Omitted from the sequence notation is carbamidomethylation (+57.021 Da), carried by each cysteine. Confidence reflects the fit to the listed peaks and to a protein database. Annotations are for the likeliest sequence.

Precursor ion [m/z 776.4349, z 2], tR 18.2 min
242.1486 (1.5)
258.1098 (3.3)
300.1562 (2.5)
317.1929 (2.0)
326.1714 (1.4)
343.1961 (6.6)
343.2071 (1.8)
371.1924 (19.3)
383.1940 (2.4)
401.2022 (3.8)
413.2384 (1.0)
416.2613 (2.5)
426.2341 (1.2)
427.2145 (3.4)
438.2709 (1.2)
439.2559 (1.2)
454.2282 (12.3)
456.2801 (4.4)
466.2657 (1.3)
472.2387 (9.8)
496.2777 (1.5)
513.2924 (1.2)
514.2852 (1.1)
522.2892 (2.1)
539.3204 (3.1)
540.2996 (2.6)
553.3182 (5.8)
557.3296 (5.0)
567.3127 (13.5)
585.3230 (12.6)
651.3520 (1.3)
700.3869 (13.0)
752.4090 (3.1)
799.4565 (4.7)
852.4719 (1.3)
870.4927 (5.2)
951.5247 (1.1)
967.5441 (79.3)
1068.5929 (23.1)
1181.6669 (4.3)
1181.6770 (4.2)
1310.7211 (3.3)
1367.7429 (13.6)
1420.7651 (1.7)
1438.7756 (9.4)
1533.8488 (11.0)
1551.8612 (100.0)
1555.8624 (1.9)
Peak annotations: 317.1929 = y3 | 416.2613 = y4 | 553.3182 = y5 | 700.3869 = y6 | 799.4565 = y7 | 870.4927 = y8 | 967.5441 = y9 | 1068.5929 = y10 | 1181.6770 = y11 | 1310.7211 = y12 | 1367.7429 = y13 | 1438.7756 = y14 | 242.1486 = b3 | 371.1924 = b4 | 585.3230 = b6 | 1420.7651 = y14-H2O | 466.2657 = b5-H2O | 567.3127 = b6-H2O | 343.1961 = a4 | 557.3296 = a6 | 1551.8612 = precursor | 258.1098 = internal-AGE | 300.1562 = internal-GEL | 401.2022 = internal-GELT
Peptide: IAGELTPAVFHVAAR (very high, 99%)
Modifications: none | Monoisotopic mass: 1550.8569 Da | Mass error: -1.1 ppm | Bonds covered: 12 of 14 | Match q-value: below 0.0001 | Protein: Pyruvate flavodoxin/ferredoxin oxidoreductase domain protein (Amuc_0799, B2UQ98) | Observed mass: 1550.855 Da | Residues the ladder does not order: A13-R15

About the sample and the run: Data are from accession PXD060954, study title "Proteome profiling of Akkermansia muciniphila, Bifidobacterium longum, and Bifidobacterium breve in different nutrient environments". Sample species: Akkermansia muciniphila ATCC BAA-835. The sample: strain: ATCC BAA-835; treatment: monoculture; medium: BHI base medium; material: cell pellet; time: 24 h. Enzymatic digestion was performed using trypsin. Run on timsTOF Pro.